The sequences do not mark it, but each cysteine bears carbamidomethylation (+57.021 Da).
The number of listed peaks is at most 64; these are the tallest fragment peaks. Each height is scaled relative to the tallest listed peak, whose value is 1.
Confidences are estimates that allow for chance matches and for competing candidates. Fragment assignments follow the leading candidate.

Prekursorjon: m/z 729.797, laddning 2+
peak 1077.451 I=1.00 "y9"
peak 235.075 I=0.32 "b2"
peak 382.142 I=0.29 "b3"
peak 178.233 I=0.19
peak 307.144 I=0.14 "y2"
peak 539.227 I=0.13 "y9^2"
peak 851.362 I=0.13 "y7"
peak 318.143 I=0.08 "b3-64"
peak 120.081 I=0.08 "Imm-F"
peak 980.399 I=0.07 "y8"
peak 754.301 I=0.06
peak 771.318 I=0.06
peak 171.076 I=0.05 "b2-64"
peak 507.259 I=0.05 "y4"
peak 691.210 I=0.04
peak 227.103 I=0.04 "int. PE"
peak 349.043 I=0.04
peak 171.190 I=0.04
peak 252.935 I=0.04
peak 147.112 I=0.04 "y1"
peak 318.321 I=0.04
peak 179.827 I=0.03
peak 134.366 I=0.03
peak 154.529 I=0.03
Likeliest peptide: M(ox)SFPEDNDSICK (prob. 99%)
Modifications: oxidation on M1; Formula: C59H91N15O24S2; Theoretical neutral mass: 1457.5803 Da; Explained intensity: 80%; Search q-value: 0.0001; Organism: Trichoplusia ni; Measured neutral mass: 1457.579 Da

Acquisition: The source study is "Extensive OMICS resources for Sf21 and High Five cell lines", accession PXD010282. Species in the dataset: Spodoptera frugiperda and Trichoplusia ni. Conditions of this sample: strain: High Five; material: cells; extract: tryptic peptides, high pH reversed-phase prefractionated; method: MaxQuant Andromeda peak list, HCD FTMS. The protein sample was treated with trypsin for digestion. Multiply charged fragments may be listed at their singly charged m/z, since the data were charge-deconvoluted.